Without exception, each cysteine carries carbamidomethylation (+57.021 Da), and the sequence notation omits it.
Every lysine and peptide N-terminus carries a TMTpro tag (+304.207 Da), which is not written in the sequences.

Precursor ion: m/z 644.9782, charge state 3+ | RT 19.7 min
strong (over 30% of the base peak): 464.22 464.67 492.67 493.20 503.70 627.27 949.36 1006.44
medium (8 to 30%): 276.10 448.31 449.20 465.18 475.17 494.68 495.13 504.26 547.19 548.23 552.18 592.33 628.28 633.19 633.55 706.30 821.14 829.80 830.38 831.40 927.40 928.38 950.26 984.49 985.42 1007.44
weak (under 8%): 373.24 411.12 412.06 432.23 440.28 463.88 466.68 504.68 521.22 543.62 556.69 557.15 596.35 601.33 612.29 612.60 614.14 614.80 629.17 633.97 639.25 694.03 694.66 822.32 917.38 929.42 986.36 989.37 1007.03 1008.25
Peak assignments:
276.10 y2 +TR
432.23 y4 +GV
547.19 y5 +D
830.38 y8 +PGE
927.40 y9 +P
464.22 y9++
984.49 y10 +G
492.67 y10++
556.69 y11++ +Q
614.14 y12++ +D
521.22 b2 +SE
592.33 b3 +A
706.30 b4 +N
949.36 b6 +DQ
475.17 b6++
1006.44 b7 +G
503.70 b7++
552.18 b8++ +P
829.80 b14++
989.37 b7-NH3
831.40 y8 M+1
928.38 y9 M+1
950.26 b6 M+1
Matches: {"SEANDQGPPGEDGVTR": 0.99}
Theoretical neutral mass: 1931.9146 Da | Backbone bonds with an ion: 10 of 15 | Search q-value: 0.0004 | Protein match: Thioredoxin-related transmembrane protein 4 (TMX4, Q9H1E5) | Location: 294-309 | Precursor neutral mass: 1931.913 Da | Order taken from the database: S1-E2, P9-E11, G13-V14, T15-R16

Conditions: The sample analysed here came from Homo sapiens. Protease for the digest: trypsin. Which fragmentation method? CID. Fragments were measured at unit resolution, so match them within 0.5 m/z.